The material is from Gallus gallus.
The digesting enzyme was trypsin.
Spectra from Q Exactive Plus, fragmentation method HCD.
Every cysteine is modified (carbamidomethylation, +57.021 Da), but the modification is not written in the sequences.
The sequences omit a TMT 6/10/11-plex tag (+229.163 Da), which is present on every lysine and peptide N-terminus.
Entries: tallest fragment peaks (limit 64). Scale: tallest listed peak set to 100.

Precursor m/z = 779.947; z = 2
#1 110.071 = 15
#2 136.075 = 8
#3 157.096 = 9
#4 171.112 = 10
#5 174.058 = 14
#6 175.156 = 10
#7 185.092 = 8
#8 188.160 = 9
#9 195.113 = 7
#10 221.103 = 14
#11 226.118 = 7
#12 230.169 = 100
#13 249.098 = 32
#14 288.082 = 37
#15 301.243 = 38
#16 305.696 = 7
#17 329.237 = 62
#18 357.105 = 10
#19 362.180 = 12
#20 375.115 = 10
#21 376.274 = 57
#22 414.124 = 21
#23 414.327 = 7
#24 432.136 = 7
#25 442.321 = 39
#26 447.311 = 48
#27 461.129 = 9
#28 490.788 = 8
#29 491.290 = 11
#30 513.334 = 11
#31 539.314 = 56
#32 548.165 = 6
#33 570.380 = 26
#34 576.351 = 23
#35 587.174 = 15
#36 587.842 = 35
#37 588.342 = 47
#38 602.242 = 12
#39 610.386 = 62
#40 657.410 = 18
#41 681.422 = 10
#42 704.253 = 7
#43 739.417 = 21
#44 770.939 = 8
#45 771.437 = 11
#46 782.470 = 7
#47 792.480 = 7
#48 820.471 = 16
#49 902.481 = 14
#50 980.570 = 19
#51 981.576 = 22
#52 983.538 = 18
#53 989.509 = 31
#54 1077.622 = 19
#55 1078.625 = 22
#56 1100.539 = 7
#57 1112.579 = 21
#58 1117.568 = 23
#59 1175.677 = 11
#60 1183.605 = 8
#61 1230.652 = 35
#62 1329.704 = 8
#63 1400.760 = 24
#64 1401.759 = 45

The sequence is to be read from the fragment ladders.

The 2+ precursor at m/z 779.947 corresponds to a neutral mass of 1557.879 Da.

y series read C-terminus first; origin at water plus a proton (19.018):
y1 376.274: +357.256 = K(+229.16)
y2 447.311: +71.037 = A
y3 576.351: +129.040 = E
y4 739.417: +163.066 = Y
y5 902.481: +163.064 = Y
y6 989.509: +87.028 = S
y7 1117.568: +128.059 = Q
y8 1230.652: +113.084 = L/I
Whole peptide (MH+) minus the last y ion: 328.23 = V with the terminal +229.16

b ladder, read from the N-terminal end, beginning with a proton (1.007):
b1 329.237: +328.230 = V with the terminal +229.16
b2 442.321: +113.084 = L/I
b3 570.380: +128.059 = Q
b4 657.410: +87.030 = S
b5 820.471: +163.061 = Y
b6 983.538: +163.067 = Y
b7 1112.579: +129.041 = E
b8 1183.605: +71.026 = A
Last b ion to MH+ minus water: 357.27 = K(+229.16)

The match is the peptide VLQSYYEAK. Its calculated mass is 1557.881 Da. The mass differences alone cannot distinguish L from I.

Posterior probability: 0.99
Assignments: {"immonium Y": 136.075, "intact tag": 230.169, "a1": 301.243, "b1": 329.237, "y1": 376.274, "a2": 414.327, "b2": 442.321, "y2": 447.311, "b3": 570.380, "y3": 576.351, "b4": 657.410, "y4": 739.417, "parent-H2O^2": 770.939, "parent-NH3^2": 771.437, "a5": 792.480, "b5": 820.471, "y5": 902.481, "b6": 983.538, "y6": 989.509, "y7-NH3": 1100.539, "b7": 1112.579, "y7": 1117.568, "b8": 1183.605, "y8": 1230.652}